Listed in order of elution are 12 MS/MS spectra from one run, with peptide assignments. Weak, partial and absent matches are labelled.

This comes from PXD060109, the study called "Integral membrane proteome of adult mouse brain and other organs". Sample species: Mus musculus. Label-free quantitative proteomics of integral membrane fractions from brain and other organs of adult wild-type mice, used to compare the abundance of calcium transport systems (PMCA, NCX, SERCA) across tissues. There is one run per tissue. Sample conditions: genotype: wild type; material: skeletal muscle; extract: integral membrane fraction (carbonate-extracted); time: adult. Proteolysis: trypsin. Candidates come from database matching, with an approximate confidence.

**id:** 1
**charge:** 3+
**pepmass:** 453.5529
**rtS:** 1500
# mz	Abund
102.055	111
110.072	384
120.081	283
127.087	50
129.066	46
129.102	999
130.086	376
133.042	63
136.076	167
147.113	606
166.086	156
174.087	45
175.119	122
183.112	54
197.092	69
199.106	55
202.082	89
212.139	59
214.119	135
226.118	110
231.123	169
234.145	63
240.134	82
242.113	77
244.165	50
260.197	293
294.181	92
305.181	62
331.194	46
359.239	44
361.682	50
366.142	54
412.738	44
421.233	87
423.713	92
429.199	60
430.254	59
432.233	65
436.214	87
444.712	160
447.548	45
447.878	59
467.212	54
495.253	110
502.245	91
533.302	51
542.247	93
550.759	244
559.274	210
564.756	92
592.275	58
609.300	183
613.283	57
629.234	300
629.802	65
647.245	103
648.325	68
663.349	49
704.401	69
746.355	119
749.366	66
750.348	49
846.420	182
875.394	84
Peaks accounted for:
102.06	imm. E
110.07	imm. H
120.08	imm. F
129.10	y1-H2O
130.09	y1-NH3
147.11	y1
174.09	int. NS-CO
202.08	int. NS
214.12	a2
242.11	b2
294.18	y2
429.20	y7-H2O^2
447.55	p-H2O^3
447.88	p-NH3^3
467.21	b8-H2O^2
495.25	y4
502.25	y8^2
550.76	y9-NH3^2
559.27	y9^2
592.28	y5-NH3
609.30	y5
613.28	b5
746.36	y6
750.35	b6
875.39	y7
Proposed peptide: [Formyl]-NVNKEHNSNFK
Estimated confidence: fairly confident, 85%

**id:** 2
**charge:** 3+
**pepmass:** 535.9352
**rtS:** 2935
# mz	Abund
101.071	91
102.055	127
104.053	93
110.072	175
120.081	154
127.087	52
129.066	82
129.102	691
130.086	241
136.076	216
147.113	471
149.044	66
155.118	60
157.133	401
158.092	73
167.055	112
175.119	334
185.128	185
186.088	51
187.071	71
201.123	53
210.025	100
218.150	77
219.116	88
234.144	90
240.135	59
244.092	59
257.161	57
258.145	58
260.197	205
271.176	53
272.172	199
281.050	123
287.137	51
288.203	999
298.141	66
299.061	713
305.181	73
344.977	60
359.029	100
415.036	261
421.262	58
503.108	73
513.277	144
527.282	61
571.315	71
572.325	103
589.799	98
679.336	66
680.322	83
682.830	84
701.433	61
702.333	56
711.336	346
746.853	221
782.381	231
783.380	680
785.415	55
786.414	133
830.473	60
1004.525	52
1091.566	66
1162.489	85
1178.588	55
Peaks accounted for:
102.06	imm. E
129.10	y1-H2O
130.09	y1-NH3
147.11	y1
157.13	a2
185.13	b2
186.09	int. AGG
244.09	int. GGE
260.20	y2
589.80	y10^2
682.83	y12^2
701.43	y6
702.33	y13-H2O^2
711.34	y13^2
746.85	y14^2
830.47	y7
1004.53	y8
1091.57	y9
1178.59	y10
Proposed peptide: LAGGESSC[Propionamide]EGRVELK
Estimated confidence: fairly confident, 90%

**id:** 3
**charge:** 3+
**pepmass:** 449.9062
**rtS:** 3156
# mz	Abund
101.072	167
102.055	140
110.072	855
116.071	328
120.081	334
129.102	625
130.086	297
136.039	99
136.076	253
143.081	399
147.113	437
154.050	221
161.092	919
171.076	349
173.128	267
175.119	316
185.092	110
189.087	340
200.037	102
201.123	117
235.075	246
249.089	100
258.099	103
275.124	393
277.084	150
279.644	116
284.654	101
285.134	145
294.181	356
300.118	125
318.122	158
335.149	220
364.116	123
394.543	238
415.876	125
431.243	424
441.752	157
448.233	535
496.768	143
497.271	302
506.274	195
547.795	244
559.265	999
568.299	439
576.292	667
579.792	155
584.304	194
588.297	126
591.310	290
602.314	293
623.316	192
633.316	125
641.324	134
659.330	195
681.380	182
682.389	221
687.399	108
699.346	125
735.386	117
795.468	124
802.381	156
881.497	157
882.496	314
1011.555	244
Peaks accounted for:
101.07	imm. Q
175.12	y1
318.12	y2-NH3
335.15	y2
448.23	y3
497.27	b4-H2O
559.27	y4-NH3
576.29	y4
641.32	b6-H2O
659.33	b6
Proposed peptide: KE[Carbamidomethyl]VTGSIQLC[Carbamidomethyl]R
Estimated confidence: tentative, 60%
Also possible: K[Carbamidomethyl]EVTGSIQLC[Carbamidomethyl]R (doubtful, 5%)
These differ only in where the modification sits.

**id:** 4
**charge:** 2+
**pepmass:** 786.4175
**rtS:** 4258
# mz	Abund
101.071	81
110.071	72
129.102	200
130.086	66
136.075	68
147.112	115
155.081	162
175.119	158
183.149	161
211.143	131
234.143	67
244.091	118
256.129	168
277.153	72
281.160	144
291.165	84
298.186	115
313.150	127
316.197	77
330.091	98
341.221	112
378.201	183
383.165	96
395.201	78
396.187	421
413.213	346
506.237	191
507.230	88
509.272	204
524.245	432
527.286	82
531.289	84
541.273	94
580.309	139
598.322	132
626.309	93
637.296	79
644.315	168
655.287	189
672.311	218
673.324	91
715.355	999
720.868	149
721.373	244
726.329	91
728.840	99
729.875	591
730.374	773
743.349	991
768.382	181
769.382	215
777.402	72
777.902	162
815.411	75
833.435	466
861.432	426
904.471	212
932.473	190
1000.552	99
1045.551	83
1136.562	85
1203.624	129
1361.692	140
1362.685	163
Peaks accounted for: no ion series assigned
Proposed peptide: unidentified

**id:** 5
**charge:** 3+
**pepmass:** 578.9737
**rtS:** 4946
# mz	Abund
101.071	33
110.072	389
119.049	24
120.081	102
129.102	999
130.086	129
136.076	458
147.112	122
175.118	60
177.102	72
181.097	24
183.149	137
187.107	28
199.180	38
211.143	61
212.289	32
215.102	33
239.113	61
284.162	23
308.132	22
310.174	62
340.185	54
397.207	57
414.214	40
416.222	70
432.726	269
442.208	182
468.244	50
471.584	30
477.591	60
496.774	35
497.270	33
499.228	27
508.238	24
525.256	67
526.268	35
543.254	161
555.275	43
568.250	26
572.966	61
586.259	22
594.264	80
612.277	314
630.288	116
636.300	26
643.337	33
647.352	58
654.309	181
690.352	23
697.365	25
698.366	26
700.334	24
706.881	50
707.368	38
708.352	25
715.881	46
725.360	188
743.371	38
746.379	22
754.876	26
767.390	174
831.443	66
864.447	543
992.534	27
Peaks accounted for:
101.07	imm. Q
110.07	imm. H
129.10	y1-H2O
130.09	y1-NH3
136.08	imm. Y
147.11	y1
183.15	int. PL-CO
211.14	int. PL
239.11	int. HT
310.17	y2
340.19	int. PLE
397.21	y3
414.21	a3
432.73	y7^2
442.21	b3
468.24	int. PLEQ
477.59	y12^3
496.77	y8^2
508.24	y4-NH3
543.25	b4
555.28	int. PLEQS
572.97	p-H2O^3
612.28	b5-H2O
630.29	b5
636.30	y5-H2O
647.35	y11^2
654.31	y5
706.88	y12-H2O^2
707.37	y12-NH3^2
715.88	y12^2
725.36	b6-H2O
743.37	b6
767.39	y6
864.45	y7
992.53	y8
Proposed peptide: [Formyl]-IYHTSIKPLEQSYK
Estimated confidence: fairly confident, 90%

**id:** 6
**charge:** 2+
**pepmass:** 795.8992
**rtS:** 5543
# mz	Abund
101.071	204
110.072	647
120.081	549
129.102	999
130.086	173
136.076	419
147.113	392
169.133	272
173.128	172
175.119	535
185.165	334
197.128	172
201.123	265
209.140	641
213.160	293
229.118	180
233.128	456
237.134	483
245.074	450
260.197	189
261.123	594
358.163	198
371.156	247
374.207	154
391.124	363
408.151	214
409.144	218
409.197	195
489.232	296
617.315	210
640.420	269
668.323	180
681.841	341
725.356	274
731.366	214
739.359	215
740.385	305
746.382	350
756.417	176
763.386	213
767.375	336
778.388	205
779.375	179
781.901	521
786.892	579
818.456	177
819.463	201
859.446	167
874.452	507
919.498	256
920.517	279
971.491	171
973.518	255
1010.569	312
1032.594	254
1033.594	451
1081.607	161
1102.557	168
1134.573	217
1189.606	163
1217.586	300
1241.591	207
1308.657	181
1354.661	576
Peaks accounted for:
101.07	imm. Q
110.07	imm. H
120.08	imm. F
136.08	imm. Y
175.12	y1
209.14	a2
237.13	b2
763.39	y6
786.89	p-H2O^2
859.45	y7-NH3
1241.59	y10
1354.66	y11
Proposed peptide: HVIS[Formyl]YSLSPFEQR
Estimated confidence: doubtful, 25%
Also possible: HVISYS[Formyl]LSPFEQR (doubtful, 10%)
These differ only in where the modification sits.

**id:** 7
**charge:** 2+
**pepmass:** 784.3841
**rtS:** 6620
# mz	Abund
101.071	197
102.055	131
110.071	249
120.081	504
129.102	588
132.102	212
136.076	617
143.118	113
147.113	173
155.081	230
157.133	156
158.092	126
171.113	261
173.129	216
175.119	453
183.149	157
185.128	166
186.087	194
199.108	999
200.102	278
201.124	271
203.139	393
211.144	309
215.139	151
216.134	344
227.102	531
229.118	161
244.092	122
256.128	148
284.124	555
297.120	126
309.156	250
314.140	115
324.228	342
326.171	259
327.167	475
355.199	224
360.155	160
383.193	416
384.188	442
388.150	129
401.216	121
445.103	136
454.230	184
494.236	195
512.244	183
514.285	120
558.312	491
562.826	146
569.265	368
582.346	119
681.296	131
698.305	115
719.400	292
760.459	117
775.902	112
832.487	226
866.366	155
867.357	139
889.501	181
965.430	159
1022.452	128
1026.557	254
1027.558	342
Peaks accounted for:
101.07	imm. Q
102.06	imm. E
132.10	y1
171.11	a2
185.13	y2-H2O
199.11	b2
203.14	y2
244.09	int. GEG
284.12	int. GPE
309.16	b3-H2O
326.17	int. PEV
327.17	b3
383.19	int. EVGP
384.19	b4
494.24	b5-H2O
512.24	b5
569.27	b6
698.31	b7
866.37	b9-H2O
867.36	b9-NH3
965.43	b10-H2O
1022.45	b11-H2O
Proposed peptide: [Formyl]-VAQGQGEGEVGPEVAL
Estimated confidence: fairly confident, 90%

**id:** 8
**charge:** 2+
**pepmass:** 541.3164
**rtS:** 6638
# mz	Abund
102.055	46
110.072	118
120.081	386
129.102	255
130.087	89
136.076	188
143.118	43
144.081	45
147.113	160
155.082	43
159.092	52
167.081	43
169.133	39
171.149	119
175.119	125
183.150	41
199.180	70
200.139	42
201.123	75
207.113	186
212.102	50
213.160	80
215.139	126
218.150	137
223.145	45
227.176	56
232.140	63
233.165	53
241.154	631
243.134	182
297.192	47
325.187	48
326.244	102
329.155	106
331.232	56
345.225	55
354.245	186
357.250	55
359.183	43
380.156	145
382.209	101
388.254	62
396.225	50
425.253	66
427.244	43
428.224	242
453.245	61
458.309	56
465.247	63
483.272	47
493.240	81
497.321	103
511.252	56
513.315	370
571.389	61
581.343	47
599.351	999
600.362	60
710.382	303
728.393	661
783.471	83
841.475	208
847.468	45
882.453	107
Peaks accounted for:
102.06	imm. E
129.10	y1-H2O
130.09	y1-NH3
147.11	y1
155.08	int. GP
199.18	int. LL-CO
200.14	y2-H2O
201.12	y2-NH3
212.10	int. GPG
213.16	a2
215.14	int. LE-CO
218.15	y2
223.15	y5^2
227.18	int. LL
241.15	b2
243.13	int. LE
325.19	int. PGGL
326.24	a3
331.23	y3
388.25	y4
396.23	int. PGGLA
599.35	y7
710.38	y8-H2O
728.39	y8
841.48	y9
Proposed peptide: [Formyl]-VLLEGPGGLAK
Estimated confidence: fairly confident, 85%

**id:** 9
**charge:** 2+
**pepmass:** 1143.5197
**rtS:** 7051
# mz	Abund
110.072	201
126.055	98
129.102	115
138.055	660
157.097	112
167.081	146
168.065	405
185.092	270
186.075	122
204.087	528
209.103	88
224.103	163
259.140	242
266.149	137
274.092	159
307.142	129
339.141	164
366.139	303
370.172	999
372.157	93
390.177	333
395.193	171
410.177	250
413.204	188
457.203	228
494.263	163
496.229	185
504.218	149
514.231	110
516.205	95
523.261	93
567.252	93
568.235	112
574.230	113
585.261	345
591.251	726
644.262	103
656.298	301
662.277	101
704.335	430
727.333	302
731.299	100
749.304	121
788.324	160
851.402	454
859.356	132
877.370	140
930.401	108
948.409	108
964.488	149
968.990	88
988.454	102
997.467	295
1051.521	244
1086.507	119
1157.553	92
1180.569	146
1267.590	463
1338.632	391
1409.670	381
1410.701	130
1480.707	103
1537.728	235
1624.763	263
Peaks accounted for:
110.07	imm. H
157.10	int. PS-CO
167.08	int. PS-H2O
185.09	int. PS
209.10	int. HA
339.14	int. SNH
370.17	int. PSGQ
372.16	b3-H2O
390.18	y3
410.18	int. SNHA
457.20	int. PSGQS
504.22	y4
516.21	b5-H2O
574.23	y5-NH3
591.25	y5
644.26	b6-H2O
662.28	b6
704.34	y6
731.30	b7-H2O
749.30	b7
788.32	b8-H2O
851.40	y7
859.36	b9-H2O
877.37	b9
930.40	b10-H2O
948.41	b10
964.49	y8
988.45	y20-H2O^2
997.47	y20^2
1051.52	y9
1180.57	y10
1267.59	y11
1338.63	y12
1409.67	y13
1480.71	y14
1537.73	y15
1624.76	y16
Proposed peptide: [Formyl]-YTPSGQSGAAASESLFISNHAY
Estimated confidence: tentative, 40%
Also possible: YT[Formyl]PSGQSGAAASESLFISNHAY (doubtful, 35%)
These differ only in where the modification sits.

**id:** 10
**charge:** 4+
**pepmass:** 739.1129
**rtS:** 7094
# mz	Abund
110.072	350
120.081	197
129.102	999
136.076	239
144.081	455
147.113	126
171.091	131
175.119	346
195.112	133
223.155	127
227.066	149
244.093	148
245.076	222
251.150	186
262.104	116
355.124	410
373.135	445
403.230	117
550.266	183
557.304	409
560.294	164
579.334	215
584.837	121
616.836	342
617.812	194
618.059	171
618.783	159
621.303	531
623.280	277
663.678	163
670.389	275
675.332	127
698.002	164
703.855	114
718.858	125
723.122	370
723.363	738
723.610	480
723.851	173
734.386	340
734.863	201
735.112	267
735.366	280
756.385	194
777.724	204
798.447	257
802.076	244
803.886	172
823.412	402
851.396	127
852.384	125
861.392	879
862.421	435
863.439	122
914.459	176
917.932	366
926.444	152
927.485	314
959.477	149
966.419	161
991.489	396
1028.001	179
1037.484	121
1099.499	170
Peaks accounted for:
110.07	imm. H
175.12	y1
223.16	int. LH-CO
227.07	b2-H2O
244.09	int. QD
245.08	b2
251.15	int. LH
355.12	b3-H2O
373.14	b3
403.23	y3
550.27	y4
557.30	y5-CH4SO
560.29	y9^2
584.84	y10-CH4SO^2
616.84	y10^2
621.30	y5
623.28	b5
670.39	y6-CH4SO
698.00	b18^3
734.39	y6
734.86	p-NH3^4
735.11	p-NH3^4+i
735.37	p-NH3^4+2i
777.72	y20^3
798.45	y7-CH4SO
823.41	y21^3
851.40	b7
852.38	b15-H2O^2
861.39	b15^2
917.93	b16^2
927.49	y8-CH4SO
966.42	b8
991.49	y8
Proposed peptide: [Formyl]-DTQLHLDDALRGQDDLKEQLAM[Oxidation]VER
Estimated confidence: fairly confident, 85%
Also possible: DT[Formyl]QLHLDDALRGQDDLKEQLAM[Oxidation]VER (doubtful, 5%)
These differ only in where the modification sits.

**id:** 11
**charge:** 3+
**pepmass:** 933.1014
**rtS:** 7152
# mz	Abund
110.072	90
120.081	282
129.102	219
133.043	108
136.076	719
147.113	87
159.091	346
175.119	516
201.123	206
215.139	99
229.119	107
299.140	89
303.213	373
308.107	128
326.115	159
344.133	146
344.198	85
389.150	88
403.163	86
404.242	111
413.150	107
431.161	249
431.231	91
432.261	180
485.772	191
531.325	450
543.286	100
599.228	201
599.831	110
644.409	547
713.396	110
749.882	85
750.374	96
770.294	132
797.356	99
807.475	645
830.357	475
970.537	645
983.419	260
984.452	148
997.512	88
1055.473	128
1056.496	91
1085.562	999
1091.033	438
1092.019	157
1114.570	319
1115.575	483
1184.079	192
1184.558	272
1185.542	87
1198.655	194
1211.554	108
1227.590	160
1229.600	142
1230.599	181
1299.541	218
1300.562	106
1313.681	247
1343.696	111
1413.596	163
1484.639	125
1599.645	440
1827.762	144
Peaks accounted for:
136.08	imm. Y
159.09	imm. W
175.12	y1
201.12	int. SL
229.12	int. DI
303.21	y2
326.12	b3-H2O
344.13	b3
403.16	a4
404.24	y6^2
413.15	b4-H2O
431.16	b4
432.26	y3
485.77	y7^2
531.33	y4
543.29	y8^2
599.23	b5-H2O
599.83	y9^2
644.41	y5
749.88	y13^2
807.48	y6
830.36	b7
970.54	y7
1055.47	b9
1085.56	y8
1091.03	y19^2
1184.08	y20^2
1198.66	y9
1227.59	y21^2
1299.54	b11
1313.68	y10
1413.60	b13
1484.64	b14
1599.65	b15
1827.76	b17
Proposed peptide: C[Pyro-carbamidomethyl]SLSWGRPQEDGGADIDYYIVEKR
Estimated confidence: leaning, 70%

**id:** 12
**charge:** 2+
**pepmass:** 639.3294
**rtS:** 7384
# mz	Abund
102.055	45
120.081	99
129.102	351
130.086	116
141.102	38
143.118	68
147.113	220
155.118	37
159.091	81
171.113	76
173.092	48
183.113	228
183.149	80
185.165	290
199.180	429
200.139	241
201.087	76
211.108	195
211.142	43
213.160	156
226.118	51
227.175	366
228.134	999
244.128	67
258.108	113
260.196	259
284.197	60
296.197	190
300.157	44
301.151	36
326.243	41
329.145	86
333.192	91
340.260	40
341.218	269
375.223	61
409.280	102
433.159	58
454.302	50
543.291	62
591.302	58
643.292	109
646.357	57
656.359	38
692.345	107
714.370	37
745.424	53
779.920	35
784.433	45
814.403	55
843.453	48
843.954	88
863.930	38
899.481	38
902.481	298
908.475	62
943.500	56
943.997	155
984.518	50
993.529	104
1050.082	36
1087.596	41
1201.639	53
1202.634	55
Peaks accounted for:
102.06	imm. E
120.08	imm. F
129.10	y1-H2O
130.09	y1-NH3
147.11	y1
159.09	imm. W
333.19	y2
646.36	y5
745.42	y6
Proposed peptide: [Formyl]-NFDKVLAEWK
Estimated confidence: doubtful, 35%